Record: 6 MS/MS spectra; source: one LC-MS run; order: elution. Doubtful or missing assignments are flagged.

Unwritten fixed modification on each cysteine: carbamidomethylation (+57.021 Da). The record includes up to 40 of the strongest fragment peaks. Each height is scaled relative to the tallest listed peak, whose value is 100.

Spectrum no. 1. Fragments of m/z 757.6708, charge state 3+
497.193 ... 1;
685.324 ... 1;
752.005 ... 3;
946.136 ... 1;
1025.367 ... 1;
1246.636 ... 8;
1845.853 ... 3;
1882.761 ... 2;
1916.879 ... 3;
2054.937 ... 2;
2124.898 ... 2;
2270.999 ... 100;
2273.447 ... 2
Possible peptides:
1) CGHAAMMEHPQEFNEILEK [high, 90%]
Molecular formula: C96H147N27O31S3; Mass error: -0.6 ppm; Species: Flavobacterium johnsoniae
Annotation: {"497.193": "b5", "685.324": "y17+++", "752.005": "precursor-NH3+++", "1025.367": "b9", "1246.636": "y10", "1845.853": "y15", "1882.761": "b16", "1916.879": "y16", "2124.898": "b18", "2270.999": "precursor"}

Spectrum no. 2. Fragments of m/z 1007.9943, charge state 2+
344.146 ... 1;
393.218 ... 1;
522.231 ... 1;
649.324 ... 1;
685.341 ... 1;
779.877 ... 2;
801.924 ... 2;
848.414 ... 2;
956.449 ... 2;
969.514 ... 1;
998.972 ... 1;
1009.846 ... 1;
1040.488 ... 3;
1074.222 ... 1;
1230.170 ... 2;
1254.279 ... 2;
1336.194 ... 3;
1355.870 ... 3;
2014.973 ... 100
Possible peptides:
1) DVEIVEYKPEYQEAFR [high, 90%]
Molecular formula: C92H135N21O30; Mass error: +2.8 ppm; Species: Flavobacterium johnsoniae
Annotation: {"344.146": "b3", "393.218": "y3", "685.341": "b6", "779.877": "y12++", "848.414": "b7", "998.972": "precursor-H2O++", "2014.973": "precursor"}

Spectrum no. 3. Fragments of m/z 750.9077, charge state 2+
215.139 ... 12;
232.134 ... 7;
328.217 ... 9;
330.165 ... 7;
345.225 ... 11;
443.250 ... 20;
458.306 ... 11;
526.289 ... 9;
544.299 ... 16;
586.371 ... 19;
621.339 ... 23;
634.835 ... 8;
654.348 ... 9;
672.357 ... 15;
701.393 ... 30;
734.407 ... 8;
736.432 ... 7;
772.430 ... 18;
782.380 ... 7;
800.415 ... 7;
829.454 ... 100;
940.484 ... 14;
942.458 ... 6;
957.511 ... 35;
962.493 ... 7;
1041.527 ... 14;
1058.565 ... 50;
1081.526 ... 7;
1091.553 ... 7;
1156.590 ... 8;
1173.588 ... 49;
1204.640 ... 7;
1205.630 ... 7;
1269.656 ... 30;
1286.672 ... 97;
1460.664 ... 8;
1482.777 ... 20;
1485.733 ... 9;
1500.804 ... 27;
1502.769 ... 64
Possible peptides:
1) TILDTQGADQLIGR [very high, 99%]
Molecular formula: C63H109N19O23; Mass error: +4.3 ppm
Annotation: {"215.139": "b2", "330.165": "internal LDT", "345.225": "y3", "443.250": "b4", "458.306": "y4", "526.289": "b5-H2O", "544.299": "b5", "586.371": "y5", "634.835": "y12-H2O++", "654.348": "b6-H2O", "672.357": "b6", "701.393": "y6", "772.430": "y7", "800.415": "b8", "829.454": "y8", "940.484": "y9-NH3", "957.511": "y9", "1041.527": "y10-NH3", "1058.565": "y10", "1156.590": "b11", "1173.588": "y11", "1286.672": "y12", "1500.804": "precursor"}

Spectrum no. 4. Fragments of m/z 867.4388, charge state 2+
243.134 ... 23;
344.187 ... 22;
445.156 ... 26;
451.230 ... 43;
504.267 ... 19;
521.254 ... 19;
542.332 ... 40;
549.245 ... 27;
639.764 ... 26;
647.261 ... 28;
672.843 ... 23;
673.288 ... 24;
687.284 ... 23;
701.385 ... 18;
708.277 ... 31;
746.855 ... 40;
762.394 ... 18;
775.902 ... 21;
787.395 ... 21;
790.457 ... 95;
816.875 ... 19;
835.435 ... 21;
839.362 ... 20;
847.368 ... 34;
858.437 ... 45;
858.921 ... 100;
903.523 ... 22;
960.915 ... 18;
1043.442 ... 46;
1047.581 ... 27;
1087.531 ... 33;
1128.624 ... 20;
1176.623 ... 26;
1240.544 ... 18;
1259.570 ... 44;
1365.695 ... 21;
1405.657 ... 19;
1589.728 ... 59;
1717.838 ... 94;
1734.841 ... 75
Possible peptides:
1) IEEGEEGSLTFLANPK [high, 90%]
Molecular formula: C76H120N18O28; Mass error: +6.4 ppm; Species: Flavobacterium johnsoniae
Annotation: {"243.134": "b2", "344.187": "a3", "445.156": "internal EEGE", "542.332": "y5", "672.843": "y13-H2O++", "687.284": "b6", "790.457": "y7", "858.437": "precursor-H2O++", "858.921": "precursor-NH3++", "903.523": "y8", "1047.581": "y10", "1176.623": "y11"}

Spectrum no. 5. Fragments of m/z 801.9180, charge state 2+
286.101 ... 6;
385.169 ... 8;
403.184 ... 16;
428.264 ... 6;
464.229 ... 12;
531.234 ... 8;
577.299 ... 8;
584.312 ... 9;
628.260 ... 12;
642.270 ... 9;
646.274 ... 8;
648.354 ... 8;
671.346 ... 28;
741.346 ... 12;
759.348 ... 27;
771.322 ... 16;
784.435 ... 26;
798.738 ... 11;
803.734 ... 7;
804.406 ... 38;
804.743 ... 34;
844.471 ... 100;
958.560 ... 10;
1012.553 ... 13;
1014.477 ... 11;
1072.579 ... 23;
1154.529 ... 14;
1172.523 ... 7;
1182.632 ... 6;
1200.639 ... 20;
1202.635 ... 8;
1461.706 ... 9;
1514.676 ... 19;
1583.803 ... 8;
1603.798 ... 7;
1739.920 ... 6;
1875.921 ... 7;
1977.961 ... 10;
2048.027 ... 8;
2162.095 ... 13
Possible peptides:
1) SDTVQDLPVALMGTR [high, 90%]
Molecular formula: C67H115N19O24S; Mass error: +8.2 ppm; Species: Flavobacterium johnsoniae
Annotation: {"286.101": "b3-H2O", "385.169": "b4-H2O", "403.184": "b4", "464.229": "y4", "531.234": "b5", "628.260": "b6-H2O", "646.274": "b6", "648.354": "y6", "741.346": "b7-H2O", "759.348": "b7", "844.471": "y8", "1072.579": "y10", "1182.632": "y11-H2O", "1200.639": "y11"}

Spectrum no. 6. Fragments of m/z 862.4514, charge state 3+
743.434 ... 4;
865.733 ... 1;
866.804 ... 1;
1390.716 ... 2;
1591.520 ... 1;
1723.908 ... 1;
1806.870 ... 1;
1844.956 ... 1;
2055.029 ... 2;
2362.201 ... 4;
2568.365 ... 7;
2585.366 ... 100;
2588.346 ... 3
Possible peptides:
1) ELLFDHVDILPENAHVPDGLLTK [low, 60%]
Annotation: {"743.434": "y7", "1390.716": "y13", "2055.029": "b18", "2585.366": "precursor"}

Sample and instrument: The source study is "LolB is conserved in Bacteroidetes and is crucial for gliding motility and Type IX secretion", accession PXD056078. The biological source of the sample is Flavobacterium johnsoniae. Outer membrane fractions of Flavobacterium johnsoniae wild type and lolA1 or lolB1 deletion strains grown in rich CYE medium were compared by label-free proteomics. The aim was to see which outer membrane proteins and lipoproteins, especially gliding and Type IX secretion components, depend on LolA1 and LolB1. enzyme=trypsin. Instrument | timsTOF Pro.